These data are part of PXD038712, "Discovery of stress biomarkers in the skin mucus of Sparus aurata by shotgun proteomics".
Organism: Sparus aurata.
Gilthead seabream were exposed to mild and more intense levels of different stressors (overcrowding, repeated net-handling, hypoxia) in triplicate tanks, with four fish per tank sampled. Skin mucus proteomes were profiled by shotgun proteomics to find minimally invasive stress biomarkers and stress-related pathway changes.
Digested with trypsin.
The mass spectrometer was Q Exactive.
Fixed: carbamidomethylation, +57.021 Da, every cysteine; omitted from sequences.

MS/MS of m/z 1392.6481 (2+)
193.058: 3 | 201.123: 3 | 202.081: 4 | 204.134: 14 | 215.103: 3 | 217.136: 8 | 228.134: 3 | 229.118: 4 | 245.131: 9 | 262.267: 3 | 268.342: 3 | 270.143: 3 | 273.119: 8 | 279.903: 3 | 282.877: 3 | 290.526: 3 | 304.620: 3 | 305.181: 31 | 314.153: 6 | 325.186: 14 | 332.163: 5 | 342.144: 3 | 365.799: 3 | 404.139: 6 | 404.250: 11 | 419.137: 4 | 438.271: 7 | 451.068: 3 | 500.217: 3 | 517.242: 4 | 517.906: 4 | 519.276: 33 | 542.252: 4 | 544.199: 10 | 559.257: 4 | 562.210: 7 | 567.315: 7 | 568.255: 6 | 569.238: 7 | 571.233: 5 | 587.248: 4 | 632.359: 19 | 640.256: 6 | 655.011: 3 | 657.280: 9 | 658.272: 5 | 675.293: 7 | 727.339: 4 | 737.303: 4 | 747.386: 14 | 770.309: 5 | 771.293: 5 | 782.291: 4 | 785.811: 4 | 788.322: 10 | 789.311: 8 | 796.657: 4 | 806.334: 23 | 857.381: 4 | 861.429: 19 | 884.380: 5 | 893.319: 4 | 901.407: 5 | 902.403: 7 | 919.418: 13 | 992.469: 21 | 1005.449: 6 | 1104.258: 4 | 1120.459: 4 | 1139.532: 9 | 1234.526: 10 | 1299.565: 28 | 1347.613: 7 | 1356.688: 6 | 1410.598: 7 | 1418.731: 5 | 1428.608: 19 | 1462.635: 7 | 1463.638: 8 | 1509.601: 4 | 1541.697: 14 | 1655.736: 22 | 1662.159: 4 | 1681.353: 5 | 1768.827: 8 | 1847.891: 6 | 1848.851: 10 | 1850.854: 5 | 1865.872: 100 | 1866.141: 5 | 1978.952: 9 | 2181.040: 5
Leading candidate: LMSANSSDLPLNIECFMNDIDVTGK
Assignment confidence: high, 99%
Elemental formula: C117H190N30O42S3; Precursor error: +0.0 ppm; Intensity explained: 69%; Cleavages seen: 19 of 24; Source protein: Heat shock protein 4b (HSPA4, A0A671WZR4); Residues: 276-300; Organism: Sparus aurata
Peak labels:
204.134: y_2
305.181: y_3
404.250: y_4
519.276: y_5
632.359: y_6
747.386: y_7
861.429: y_8
992.469: y_9
1139.532: y_10
1299.565: y_11
1428.608: y_12
1541.697: y_13
1655.736: y_14
1768.827: y_15
1865.872: y_16
1978.952: y_17
245.131: b_2
332.163: b_3
517.242: b_5
806.334: b_8
919.418: b_9
1356.688: b_13
1410.598: y_12-H2O
1848.851: y_16-NH3
314.153: b_3-H2O
500.217: b_5-NH3
587.248: b_6-NH3
788.322: b_8-H2O
789.311: b_8-NH3
901.407: b_9-H2O
217.136: a_2
201.123: int(VT)
202.081: int(NS)
215.103: int(DV)
228.134: int(LN)
229.118: int(DL)
273.119: int(SAN)
325.186: int(PLN)
404.139: int(NSSD)
438.271: int(LPLN)
567.315: int(PLNIE)
727.339: int(PLNIEC)